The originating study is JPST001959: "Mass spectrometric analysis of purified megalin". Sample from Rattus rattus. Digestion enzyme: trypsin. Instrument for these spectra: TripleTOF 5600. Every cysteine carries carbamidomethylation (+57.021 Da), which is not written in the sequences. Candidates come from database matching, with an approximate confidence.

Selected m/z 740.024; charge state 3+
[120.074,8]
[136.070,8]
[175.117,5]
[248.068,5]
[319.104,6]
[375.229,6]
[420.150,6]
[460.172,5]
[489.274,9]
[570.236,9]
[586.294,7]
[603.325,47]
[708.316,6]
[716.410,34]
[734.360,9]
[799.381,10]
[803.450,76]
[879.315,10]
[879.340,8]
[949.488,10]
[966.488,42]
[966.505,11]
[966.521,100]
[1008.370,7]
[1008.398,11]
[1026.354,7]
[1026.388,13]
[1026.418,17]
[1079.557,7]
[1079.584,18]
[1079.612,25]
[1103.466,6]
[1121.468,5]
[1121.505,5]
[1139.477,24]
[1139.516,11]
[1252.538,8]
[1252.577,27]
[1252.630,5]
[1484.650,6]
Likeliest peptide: SCATSQEDFLIYSLNNSLR
Probability: 0.99
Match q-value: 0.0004
Residues the ladder does not order: S1-C2, S5-D8, S17-L18
Fragment ions:
[120.074,8] ?
[136.070,8] ?
[175.117,5] y1
[248.068,5] b2
[319.104,6] b3
[375.229,6] y3
[420.150,6] b4
[460.172,5] ?
[489.274,9] y4
[570.236,9] ?
[586.294,7] y5-17
[603.325,47] y5
[708.316,6] ?
[716.410,34] y6
[734.360,9] ?
[799.381,10] ?
[803.450,76] y7
[879.315,10] b8
[879.340,8] ?
[949.488,10] y8-17
[966.488,42] ?
[966.505,11] y8
[966.521,100] ?
[1008.370,7] b9-18
[1008.398,11] ?
[1026.354,7] ?
[1026.388,13] b9
[1026.418,17] ?
[1079.557,7] ?
[1079.584,18] y9
[1079.612,25] ?
[1103.466,6] ?
[1121.468,5] b10-18
[1121.505,5] ?
[1139.477,24] b10
[1139.516,11] ?
[1252.538,8] b11
[1252.577,27] ?
[1252.630,5] ?
[1484.650,6] b13-18